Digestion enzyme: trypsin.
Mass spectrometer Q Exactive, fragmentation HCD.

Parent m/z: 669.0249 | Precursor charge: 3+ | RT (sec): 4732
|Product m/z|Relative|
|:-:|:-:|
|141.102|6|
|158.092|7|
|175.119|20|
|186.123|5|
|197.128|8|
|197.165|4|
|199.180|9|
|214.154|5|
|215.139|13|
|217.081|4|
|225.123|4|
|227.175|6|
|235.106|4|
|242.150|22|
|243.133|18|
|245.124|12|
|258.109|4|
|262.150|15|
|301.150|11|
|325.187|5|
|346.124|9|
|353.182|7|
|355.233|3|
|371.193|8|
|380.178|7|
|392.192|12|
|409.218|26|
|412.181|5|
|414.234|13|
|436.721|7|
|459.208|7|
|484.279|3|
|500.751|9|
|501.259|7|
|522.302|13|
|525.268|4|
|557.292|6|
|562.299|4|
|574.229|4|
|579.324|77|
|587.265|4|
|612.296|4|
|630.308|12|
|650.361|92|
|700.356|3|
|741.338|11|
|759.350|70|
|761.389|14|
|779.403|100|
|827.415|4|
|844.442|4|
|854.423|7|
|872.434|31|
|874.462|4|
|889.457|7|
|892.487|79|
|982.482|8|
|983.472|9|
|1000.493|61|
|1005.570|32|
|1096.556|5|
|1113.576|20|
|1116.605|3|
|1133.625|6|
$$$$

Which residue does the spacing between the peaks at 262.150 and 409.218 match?
The gap is 147.068, which matches phenylalanine (F), residue mass 147.068.

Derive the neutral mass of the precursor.
The expression (m/z − 1.00728) × 3 evaluates to 2004.053 Da.

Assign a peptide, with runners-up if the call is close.
[Carbamidomethyl]-KDLSEELQILEAGLFSR [fairly confident, 85%]

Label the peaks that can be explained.
175.12 (y(1)); 262.15 (y(2)); 409.22 (y(3)); 522.30 (y(4)); 579.32 (y(5)); 650.36 (y(6)); 779.40 (y(7)); 892.49 (y(8)); 1005.57 (y(9)); 1133.63 (y(10)); 186.12 (b(1)); 301.15 (b(2)); 414.23 (b(3)); 630.31 (b(5)); 759.35 (b(6)); 380.18 (b(6)^2+); 872.43 (b(7)); 436.72 (b(7)^2+); 1000.49 (b(8)); 500.75 (b(8)^2+); 1113.58 (b(9)); 557.29 (b(9)^2+); 158.09 (y(1)-NH3); 245.12 (y(2)-NH3); 392.19 (y(3)-NH3); 562.30 (y(5)-NH3); 761.39 (y(7)-H2O); 1116.61 (y(10)-NH3); 844.44 (y(15)-NH3^2+); 612.30 (b(5)-H2O); 741.34 (b(6)-H2O); 854.42 (b(7)-H2O); 982.48 (b(8)-H2O); 983.47 (b(8)-NH3); 1096.56 (b(9)-NH3); 199.18 (internal IL-CO); 214.15 (internal LQ-CO); 215.14 (internal EL-CO); 217.08 (internal SE); 225.12 (internal EL-H2O); 227.18 (internal IL); 235.11 (internal FS); 242.15 (internal LQ); 243.13 (internal EL); 258.11 (internal EAG); 346.12 (internal SEE); 353.18 (internal ELQ-H2O); 355.23 (internal LQI); 371.19 (internal ELQ); 459.21 (internal LSEE); 484.28 (internal ELQI)

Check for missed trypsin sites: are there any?
The count is 1, after K1.

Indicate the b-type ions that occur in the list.
b1, b2, b3, b5, b6, b7, b8 and b9.